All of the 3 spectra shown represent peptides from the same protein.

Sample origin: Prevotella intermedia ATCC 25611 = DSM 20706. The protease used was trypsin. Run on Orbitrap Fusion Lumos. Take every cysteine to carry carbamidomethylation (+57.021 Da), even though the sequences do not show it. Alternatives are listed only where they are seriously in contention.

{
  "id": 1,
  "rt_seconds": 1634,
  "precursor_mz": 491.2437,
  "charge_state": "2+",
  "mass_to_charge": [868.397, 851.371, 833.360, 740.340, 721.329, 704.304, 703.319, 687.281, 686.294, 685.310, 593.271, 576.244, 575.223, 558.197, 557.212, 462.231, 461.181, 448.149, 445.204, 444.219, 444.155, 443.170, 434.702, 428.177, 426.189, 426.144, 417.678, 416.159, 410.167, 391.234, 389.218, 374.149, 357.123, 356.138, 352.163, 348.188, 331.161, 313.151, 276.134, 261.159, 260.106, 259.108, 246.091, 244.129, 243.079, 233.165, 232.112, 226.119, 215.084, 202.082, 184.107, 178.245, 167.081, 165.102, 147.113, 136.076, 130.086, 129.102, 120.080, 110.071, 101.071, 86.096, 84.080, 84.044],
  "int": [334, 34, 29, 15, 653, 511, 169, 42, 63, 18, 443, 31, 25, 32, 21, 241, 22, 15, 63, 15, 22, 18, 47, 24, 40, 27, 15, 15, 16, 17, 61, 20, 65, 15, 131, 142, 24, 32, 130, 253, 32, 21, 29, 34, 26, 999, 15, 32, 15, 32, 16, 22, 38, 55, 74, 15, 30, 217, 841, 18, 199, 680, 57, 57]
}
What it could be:
1. LFQMNSNK: 99%
Peak assignments: 147.11 [y1]; 348.19 [y3]; 462.23 [y4]; 593.27 [y5]; 868.40 [y7]; 434.70 [y7(2+)]; 261.16 [b2]; 389.22 [b3]; 721.33 [b6]; 129.10 [y1-H2O]; 130.09 [y1-NH3]; 244.13 [y2-NH3]; 331.16 [y3-NH3]; 444.22 [y4-H2O]; 445.20 [y4-NH3]; 576.24 [y5-NH3]; 352.16 [y6-H2O(2+)]; 851.37 [y7-NH3]; 426.19 [y7-NH3(2+)]; 703.32 [b6-H2O]; 704.30 [b6-NH3]; 233.17 [a2]; 202.08 [internal NS]; 232.11 [internal QM-CO]; 246.09 [internal MN]; 260.11 [internal QM]; 276.13 [internal FQ]; 374.15 [internal QMN]; 461.18 [internal QMNS]; 84.04 [Q-NH3 immonium]; 84.08 [K-NH3 immonium]; 86.10 [L/I immonium]; 101.07 [Q immonium]; 120.08 [F immonium]

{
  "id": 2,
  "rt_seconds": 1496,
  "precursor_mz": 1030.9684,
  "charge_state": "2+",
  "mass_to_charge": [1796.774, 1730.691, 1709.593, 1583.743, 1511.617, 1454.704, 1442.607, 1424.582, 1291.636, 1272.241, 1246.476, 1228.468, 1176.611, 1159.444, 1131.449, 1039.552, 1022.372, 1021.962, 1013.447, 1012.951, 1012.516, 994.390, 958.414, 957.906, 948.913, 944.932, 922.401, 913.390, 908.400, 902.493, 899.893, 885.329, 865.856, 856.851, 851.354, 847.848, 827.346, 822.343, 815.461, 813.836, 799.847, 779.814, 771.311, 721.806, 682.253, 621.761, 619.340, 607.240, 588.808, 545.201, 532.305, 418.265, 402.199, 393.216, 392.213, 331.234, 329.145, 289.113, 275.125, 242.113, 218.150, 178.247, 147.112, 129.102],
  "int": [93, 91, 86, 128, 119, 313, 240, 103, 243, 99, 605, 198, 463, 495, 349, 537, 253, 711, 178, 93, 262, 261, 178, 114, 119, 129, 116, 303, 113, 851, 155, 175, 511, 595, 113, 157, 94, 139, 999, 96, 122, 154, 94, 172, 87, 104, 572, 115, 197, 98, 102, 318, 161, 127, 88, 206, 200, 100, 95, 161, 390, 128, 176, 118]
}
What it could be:
1. ATSSMEYDHHSPVSNSLAK: 99%
Peak assignments: 147.11 [y1]; 218.15 [y2]; 331.23 [y3]; 418.27 [y4]; 532.31 [y5]; 619.34 [y6]; 815.46 [y8]; 902.49 [y9]; 1039.55 [y10]; 1176.61 [y11]; 588.81 [y11(2+)]; 1291.64 [y12]; 1454.70 [y13]; 1583.74 [y14]; 944.93 [y17(2+)]; 607.24 [b6]; 885.33 [b8]; 1159.44 [b10]; 1246.48 [b11]; 1442.61 [b13]; 721.81 [b13(2+)]; 822.34 [b15(2+)]; 1730.69 [b16]; 865.86 [b16(2+)]; 922.40 [b17(2+)]; 129.10 [y1-H2O]; 242.11 [b3-H2O]; 329.15 [b4-H2O]; 1228.47 [b11-H2O]; 1424.58 [b13-H2O]; 1511.62 [b14-H2O]; 856.85 [b16-H2O(2+)]; 913.39 [b17-H2O(2+)]; 948.91 [b18-H2O(2+)]; 1131.45 [a10]; 1021.96 [precursor-H2O(2+)]; 275.13 [internal HH]; 289.11 [internal SNS]; 402.20 [internal SNSL]; 545.20 [internal EYDH]

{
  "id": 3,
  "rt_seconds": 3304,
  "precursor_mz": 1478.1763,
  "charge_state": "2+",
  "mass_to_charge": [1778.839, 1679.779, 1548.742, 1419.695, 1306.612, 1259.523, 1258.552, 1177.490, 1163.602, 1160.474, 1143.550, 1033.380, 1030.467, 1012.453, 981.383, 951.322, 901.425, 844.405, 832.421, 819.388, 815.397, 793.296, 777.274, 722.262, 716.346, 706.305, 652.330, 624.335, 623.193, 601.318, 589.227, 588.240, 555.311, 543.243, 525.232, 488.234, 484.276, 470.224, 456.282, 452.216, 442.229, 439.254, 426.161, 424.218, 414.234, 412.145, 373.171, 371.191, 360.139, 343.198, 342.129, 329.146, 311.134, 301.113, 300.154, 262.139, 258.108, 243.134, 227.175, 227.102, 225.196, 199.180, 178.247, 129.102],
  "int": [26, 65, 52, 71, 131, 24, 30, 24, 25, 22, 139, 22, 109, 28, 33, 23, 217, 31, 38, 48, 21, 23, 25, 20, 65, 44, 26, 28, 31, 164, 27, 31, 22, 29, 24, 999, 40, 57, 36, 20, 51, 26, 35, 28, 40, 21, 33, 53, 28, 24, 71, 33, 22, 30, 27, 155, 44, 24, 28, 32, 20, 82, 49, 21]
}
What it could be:
1. LIEGAANYDDDVMELYLEGQDIPEDK: 99%
Peak assignments: 262.14 [y2]; 488.23 [y4]; 601.32 [y5]; 716.35 [y6]; 844.41 [y7]; 901.43 [y8]; 1030.47 [y9]; 1143.55 [y10]; 1306.61 [y11]; 1419.70 [y12]; 1548.74 [y13]; 1679.78 [y14]; 1778.84 [y15]; 227.18 [b2]; 484.28 [b5]; 555.31 [b6]; 832.42 [b8]; 1177.49 [b11]; 129.10 [y1-H2O]; 373.17 [y3-H2O]; 470.22 [y4-H2O]; 1012.45 [y9-H2O]; 652.33 [b7-NH3]; 815.40 [b8-NH3]; 1160.47 [b11-NH3]; 1258.55 [b12-H2O]; 199.18 [a2]; 456.28 [a5]; 227.10 [internal PE]; 243.13 [internal IE]; 258.11 [internal EGA]; 300.15 [internal IEG]; 301.11 [internal GQD]; 329.15 [internal EGAA]; 342.13 [internal PED]; 371.19 [internal IEGA]

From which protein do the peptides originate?
Elongation factor G (fusA, A0A0S3UJJ2).

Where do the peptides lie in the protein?
LIEGAANYDDDVMELYLEGQDIPEDK (218-243), LFQMNSNK (358-365), ATSSMEYDHHSPVSNSLAK (673-691).

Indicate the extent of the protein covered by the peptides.
Together they cover 53 out of 705 residues (8%).